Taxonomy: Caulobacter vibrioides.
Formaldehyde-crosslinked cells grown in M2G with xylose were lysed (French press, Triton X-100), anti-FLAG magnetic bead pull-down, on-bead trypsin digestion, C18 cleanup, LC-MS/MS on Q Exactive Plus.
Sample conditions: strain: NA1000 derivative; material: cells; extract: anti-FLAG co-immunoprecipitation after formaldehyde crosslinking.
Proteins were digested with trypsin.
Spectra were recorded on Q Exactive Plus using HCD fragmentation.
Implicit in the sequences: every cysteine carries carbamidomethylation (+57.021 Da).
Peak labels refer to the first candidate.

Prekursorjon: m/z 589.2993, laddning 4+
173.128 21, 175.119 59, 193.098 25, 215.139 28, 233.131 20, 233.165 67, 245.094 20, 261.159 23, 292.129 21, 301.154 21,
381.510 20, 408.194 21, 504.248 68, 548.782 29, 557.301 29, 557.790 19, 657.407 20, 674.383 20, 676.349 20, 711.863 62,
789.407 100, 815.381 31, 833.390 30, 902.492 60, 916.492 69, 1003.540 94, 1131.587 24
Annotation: y1 (175.119); y5 (674.383); y6 (789.407); y7 (902.492); y8 (1003.540); y11^2 (676.349); y12^2 (711.863); b4 (504.248); b5^2 (301.154); b7 (833.390); y9-18^2 (557.301); y9-17^2 (557.790); b7-18 (815.381); b7-18^2 (408.194); TL internal (215.139); YQ internal (292.129)
Match: M(ox)EKVPMTVAGYQTLDEELKR
Probability: 0.95
Matched intensity: 67% | Bonds covered: 10 of 19 | Source protein: Transcription elongation factor GreA (greA, B8H1V7) | Protein positions: 1-20 | Organism: Caulobacter vibrioides | Order taken from the database: M1-V4, M6-T7, G10-Q12, E16-K19